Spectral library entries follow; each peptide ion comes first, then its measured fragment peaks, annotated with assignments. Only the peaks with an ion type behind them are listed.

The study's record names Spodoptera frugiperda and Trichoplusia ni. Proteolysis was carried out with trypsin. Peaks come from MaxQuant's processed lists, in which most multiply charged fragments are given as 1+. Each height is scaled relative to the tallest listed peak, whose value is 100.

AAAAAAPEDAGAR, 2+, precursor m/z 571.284
(112.087,1) (imm(R-NH3));
(115.087,24) (a2);
(141.102,8) (int AP-CO);
(143.082,59) (b2);
(158.092,3) (y1-NH3);
(169.097,35) (int AP);
(175.119,17) (y1);
(186.124,1) (a3);
(196.108,2) (b3-H2O);
(199.108,3) (int PE-CO);
(214.119,92) (b3);
(227.102,4) (int PE);
(229.131,1) (y2-NH3);
(240.134,25) (int AAP);
(244.093,1) (int DAG);
(245.076,1) (int ED);
(246.156,1) (y2);
(257.161,20) (a4);
(285.156,52) (b4);
(303.178,3) (y3);
(311.171,30) (int AAAP);
(328.198,14) (a5);
(342.129,7) (int PED);
(356.192,32) (b5);
(374.215,46) (y4);
(399.235,2) (a6);
(413.166,3) (int APED);
(427.230,3) (b6);
(472.215,2) (y5-NH3);
(489.242,12) (y5);
(541.225,2) (int PEDAGA);
(618.284,4) (y6);
(697.326,2) (y7-H2O);
(698.309,4) (y7-NH3);
(715.336,100) (y7);
(769.349,1) (y8-NH3);
(786.374,35) (y8);
(857.411,31) (y9);
(928.448,12) (y10);
(999.485,5) (y11)
Probability: 0.99

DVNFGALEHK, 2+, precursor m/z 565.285
(110.072,14) (imm(H));
(120.081,10) (imm(F));
(129.102,5) (y1-H2O);
(130.086,3) (y1-NH3);
(147.113,5) (y1);
(187.108,100) (a2);
(205.097,2) (int FG);
(214.119,2) (int VN);
(215.103,23) (b2);
(234.124,16) (int NF-CO);
(242.150,2) (int GAL);
(249.098,4) (int EH-H2O);
(262.119,5) (int NF);
(266.161,16) (y2-H2O);
(267.109,6) (int EH);
(276.134,2) (int FGA);
(284.172,30) (y2);
(311.135,1) (b3-H2O);
(319.140,3) (int NFG);
(329.146,13) (b3);
(380.192,2) (int LEH);
(390.177,2) (int NFGA);
(395.203,7) (y3-H2O);
(413.215,6) (y3);
(597.336,5) (y5);
(636.345,3) (y6-H2O);
(654.357,29) (y6);
(783.414,2) (y7-H2O);
(801.426,16) (y7);
(897.455,1) (y8-H2O);
(898.441,8) (y8-NH3);
(915.468,14) (y8)
Probability: 0.99

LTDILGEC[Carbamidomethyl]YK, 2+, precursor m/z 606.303
(129.102,61) (y1-H2O);
(130.087,16) (y1-NH3);
(133.043,25) (imm(C(cam)));
(136.076,81) (imm(Y));
(147.113,32) (y1);
(171.113,9) (int LG);
(187.072,9) (int GE);
(187.144,84) (a2);
(197.129,40) (b2-H2O);
(199.181,12) (int IL-CO);
(201.124,54) (int DI-CO);
(215.139,43) (b2);
(217.082,17) (int TD);
(227.176,12) (int IL);
(229.116,18) (int DI);
(290.081,9) (int EC[Carbamidomethyl]);
(296.106,21) (int C[Carbamidomethyl]Y-CO);
(300.155,17) (int LGE);
(310.176,38) (y2);
(312.154,67) (b3-H2O);
(324.101,10) (int C[Carbamidomethyl]Y);
(330.166,92) (b3);
(347.102,43) (int GEC[Carbamidomethyl]);
(415.256,20) (a4);
(443.253,11) (b4);
(460.187,12) (int LGEC[Carbamidomethyl]);
(470.207,65) (y3);
(581.238,7) (y4-H2O);
(599.248,14) (y4);
(656.271,100) (y5);
(769.355,88) (y6);
(882.439,24) (y7);
(997.463,43) (y8);
(1098.514,17) (y9)
Probability: 0.99

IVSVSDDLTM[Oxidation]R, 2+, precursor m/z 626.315
(175.119,10) (y1);
(185.165,100) (a2);
(213.160,38) (b2);
(282.182,24) (b3-H2O);
(300.192,12) (b3);
(359.204,3) (y3-CH4SO);
(423.202,4) (y3);
(472.288,16) (y4-CH4SO);
(536.288,9) (y4);
(587.313,18) (y5-CH4SO);
(651.314,9) (y5);
(702.342,8) (y6-CH4SO);
(766.338,5) (y6);
(789.373,38) (y7-CH4SO);
(853.371,23) (y7);
(888.443,12) (y8-CH4SO);
(952.436,5) (y8);
(975.474,84) (y9-CH4SO);
(1039.473,26) (y9);
(1074.542,7) (y10-CH4SO)
Probability: 0.99

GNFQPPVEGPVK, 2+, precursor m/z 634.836
(120.081,55) (imm(F));
(129.102,16) (y1-H2O);
(130.086,10) (y1-NH3);
(147.113,17) (y1);
(155.045,8) (b2-NH3);
(155.081,3) (int GP);
(169.134,5) (int PV-CO);
(172.072,37) (b2);
(197.128,3) (int PV);
(201.123,10) (int VE-CO);
(229.117,3) (int VE);
(276.134,19) (int FQ);
(294.181,4) (int PPV);
(301.127,3) (b3-H2O);
(302.113,7) (b3-NH3);
(319.140,24) (b3);
(343.235,4) (y3);
(400.256,18) (y4);
(423.224,8) (int PPVE);
(480.246,5) (int PPVEG);
(529.301,9) (y5);
(628.368,3) (y6);
(725.421,22) (y7);
(804.461,6) (y8-H2O);
(822.472,100) (y8);
(932.523,4) (y9-H2O);
(933.506,7) (y9-NH3)
Probability: 0.99

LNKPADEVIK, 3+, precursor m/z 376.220
(129.102,100) (y1-H2O);
(130.086,26) (y1-NH3);
(147.113,37) (y1);
(260.196,16) (y2);
(359.266,6) (y3);
(470.299,4) (y4-H2O);
(488.307,7) (y4);
(603.333,6) (y5);
(674.370,7) (y6);
(771.422,62) (y7)
Probability: 0.99